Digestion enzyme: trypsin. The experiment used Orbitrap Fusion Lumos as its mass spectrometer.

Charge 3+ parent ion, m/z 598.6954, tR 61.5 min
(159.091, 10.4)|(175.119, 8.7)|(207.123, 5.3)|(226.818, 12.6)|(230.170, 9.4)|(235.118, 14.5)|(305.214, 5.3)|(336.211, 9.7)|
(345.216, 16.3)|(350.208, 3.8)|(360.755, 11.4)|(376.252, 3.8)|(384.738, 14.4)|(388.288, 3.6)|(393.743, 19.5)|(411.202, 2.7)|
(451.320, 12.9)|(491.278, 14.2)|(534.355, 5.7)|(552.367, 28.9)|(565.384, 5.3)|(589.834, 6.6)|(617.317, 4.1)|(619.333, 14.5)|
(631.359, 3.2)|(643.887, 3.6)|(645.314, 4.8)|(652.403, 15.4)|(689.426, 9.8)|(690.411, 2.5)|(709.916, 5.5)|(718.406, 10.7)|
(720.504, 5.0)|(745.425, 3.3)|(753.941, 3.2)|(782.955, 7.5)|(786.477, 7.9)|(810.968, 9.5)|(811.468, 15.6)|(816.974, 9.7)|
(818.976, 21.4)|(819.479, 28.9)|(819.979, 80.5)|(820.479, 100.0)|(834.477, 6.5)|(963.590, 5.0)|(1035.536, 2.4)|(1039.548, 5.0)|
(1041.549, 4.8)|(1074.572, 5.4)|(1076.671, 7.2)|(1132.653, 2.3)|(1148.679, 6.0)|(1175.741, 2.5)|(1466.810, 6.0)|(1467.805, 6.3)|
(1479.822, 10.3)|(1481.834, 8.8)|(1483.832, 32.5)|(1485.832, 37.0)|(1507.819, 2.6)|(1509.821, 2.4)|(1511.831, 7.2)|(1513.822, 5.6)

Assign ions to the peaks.
| m/z | ion |
|---|---|
| 652.40 | y8 2+ |
| 619.33 | b3 |
| 491.28 | b2 |
| 360.76 | y3 2+ |
| 718.41 | b4 |
| 175.12 | y1 |
| 1076.67 | y6 |
| 709.92 | y9 2+ |
| 1074.57 | b7 |
| 305.21 | cleaved tag |
| 963.59 | y5 |
| 720.50 | y3 |
| 376.25 | b1 |
| 643.89 | y8-NH3 2+ |
| 745.43 | b8-NH3 2+ |
| 753.94 | b8 2+ |
| 690.41 | a4 |
| 1175.74 | y7 |

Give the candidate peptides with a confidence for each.
[TMTpro]-ADQVLQDK[TMTpro]LR
Estimated confidence: 0.99

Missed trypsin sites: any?
No cut occurred after K8, so the count is 1.